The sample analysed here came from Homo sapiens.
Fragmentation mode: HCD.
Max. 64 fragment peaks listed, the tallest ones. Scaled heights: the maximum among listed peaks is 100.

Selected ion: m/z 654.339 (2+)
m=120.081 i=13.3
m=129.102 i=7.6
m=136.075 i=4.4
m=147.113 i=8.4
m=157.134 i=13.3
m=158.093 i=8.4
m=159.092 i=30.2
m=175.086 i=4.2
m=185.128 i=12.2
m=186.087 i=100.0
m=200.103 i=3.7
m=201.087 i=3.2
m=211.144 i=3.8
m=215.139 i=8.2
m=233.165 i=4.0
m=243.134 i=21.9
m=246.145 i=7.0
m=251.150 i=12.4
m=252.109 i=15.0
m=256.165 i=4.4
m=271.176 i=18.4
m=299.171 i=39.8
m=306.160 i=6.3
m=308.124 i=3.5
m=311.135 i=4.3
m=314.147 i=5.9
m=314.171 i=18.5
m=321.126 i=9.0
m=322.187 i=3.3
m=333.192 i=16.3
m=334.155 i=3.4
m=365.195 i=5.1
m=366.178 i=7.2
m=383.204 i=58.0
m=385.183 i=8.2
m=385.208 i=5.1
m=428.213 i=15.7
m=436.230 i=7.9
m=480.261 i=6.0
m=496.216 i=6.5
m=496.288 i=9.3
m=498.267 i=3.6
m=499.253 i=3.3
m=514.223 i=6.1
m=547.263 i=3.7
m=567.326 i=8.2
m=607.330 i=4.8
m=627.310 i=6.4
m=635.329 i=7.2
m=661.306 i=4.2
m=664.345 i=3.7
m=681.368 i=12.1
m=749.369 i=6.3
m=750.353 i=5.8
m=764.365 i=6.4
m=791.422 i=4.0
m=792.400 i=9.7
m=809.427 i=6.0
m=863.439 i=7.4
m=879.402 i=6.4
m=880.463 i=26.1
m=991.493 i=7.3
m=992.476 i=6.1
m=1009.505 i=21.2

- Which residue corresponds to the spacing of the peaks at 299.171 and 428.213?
  Here the gap is 129.042, a match for glutamate (E) with its residue mass of 129.043.

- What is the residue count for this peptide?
  The peptide is 12 residues long.

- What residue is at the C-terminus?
  Leucine or isoleucine, written L/I.

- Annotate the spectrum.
  246.145  y_2 +NI
383.204  y_3 +H
496.288  y_4 +L
567.326  y_5 +A
681.368  y_6 +N
809.427  y_7 +Q
880.463  y_8 +A
1009.505  y_9 +E
186.087  b_2 +[Carbamyl]-AA
299.171  b_3 +L
428.213  b_4 +E
499.253  b_5 +A
627.310  b_6 +Q
365.195  y_3-H2O
366.178  y_3-NH3
664.345  y_6-NH3
792.400  y_7-NH3
863.439  y_8-NH3
991.493  y_9-H2O
992.476  y_9-NH3
158.093  a_2
271.176  a_3
157.134  AL-CO internal
185.128  AL internal
200.103  AQ internal
201.087  EA internal
215.139  LE-CO internal
243.134  LE internal
251.150  LH internal
252.109  HN internal
314.147  AQN internal
314.171  ALE internal
322.187  ALH internal
385.183  AQNA internal
385.208  ALEA internal
436.230  NALH internal

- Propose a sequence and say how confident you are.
  [Carbamyl]-AALEAQNALHNI
Chance of being right: 99%

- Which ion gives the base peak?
  m/z 186.087 represents b_2, namely the first 2 residues (AA), charge 1+.

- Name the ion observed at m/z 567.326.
  m/z 567.326, ion y_5, the last 5 residues (ALHNI), charge 1+.

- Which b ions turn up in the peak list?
  b2, b3, b4, b5 and b6.